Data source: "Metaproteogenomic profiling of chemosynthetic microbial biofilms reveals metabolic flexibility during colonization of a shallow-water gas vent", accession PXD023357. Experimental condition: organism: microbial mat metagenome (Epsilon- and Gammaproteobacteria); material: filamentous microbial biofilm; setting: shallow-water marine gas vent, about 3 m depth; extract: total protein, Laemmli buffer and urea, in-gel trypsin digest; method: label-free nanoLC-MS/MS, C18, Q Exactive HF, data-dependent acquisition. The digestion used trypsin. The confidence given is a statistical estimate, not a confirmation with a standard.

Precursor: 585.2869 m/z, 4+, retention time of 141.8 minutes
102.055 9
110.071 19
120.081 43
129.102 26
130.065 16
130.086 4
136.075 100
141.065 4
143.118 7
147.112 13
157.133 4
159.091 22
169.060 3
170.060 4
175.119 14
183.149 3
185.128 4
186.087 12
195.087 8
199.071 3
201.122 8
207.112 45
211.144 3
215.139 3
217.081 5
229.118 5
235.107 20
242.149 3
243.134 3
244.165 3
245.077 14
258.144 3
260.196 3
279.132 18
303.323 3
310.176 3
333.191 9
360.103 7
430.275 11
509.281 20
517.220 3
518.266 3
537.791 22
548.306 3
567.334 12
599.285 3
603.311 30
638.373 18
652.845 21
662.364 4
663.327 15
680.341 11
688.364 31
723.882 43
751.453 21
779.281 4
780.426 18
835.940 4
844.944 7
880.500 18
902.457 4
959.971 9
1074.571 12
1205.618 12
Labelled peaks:
| m/z | ion |
|---|---|
| 102.055 | Imm-E |
| 110.071 | Imm-H |
| 136.075 | Imm-Y |
| 157.133 | internal LA-CO |
| 175.119 | y1 |
| 185.128 | internal LA |
| 186.087 | internal AN |
| 195.087 | internal GH |
| 207.112 | a2 |
| 215.139 | internal EL-CO |
| 217.081 | internal DE-CO |
| 235.107 | b2 |
| 242.149 | internal AAV |
| 243.134 | internal EL |
| 245.077 | internal DE |
| 360.103 | internal DDE |
| 430.275 | y4 |
| 509.281 | y9++ |
| 537.791 | y10++ |
| 567.334 | y5 |
| 603.311 | y11++ |
| 638.373 | y6 |
| 652.845 | y12++ |
| 688.364 | y13++ |
| 723.882 | y14++ |
| 751.453 | y7 |
| 779.281 | b7 |
| 780.426 | y15++ |
| 835.940 | y16-H2O++ |
| 844.944 | y16++ |
| 880.500 | y8 |
| 902.457 | y17++ |
| 959.971 | y18++ |
| 1074.571 | y10 |
| 1205.618 | y11 |
First choice: YAANDDELAAVMGHEIAHALAR (confidence 99%)
Error: +0.6 ppm
Bond coverage: 17 of 21
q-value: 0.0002
Precursor neutral mass: 2337.118 Da
Order not shown by the fragments: Y1-A2, A3-N4, A19-A21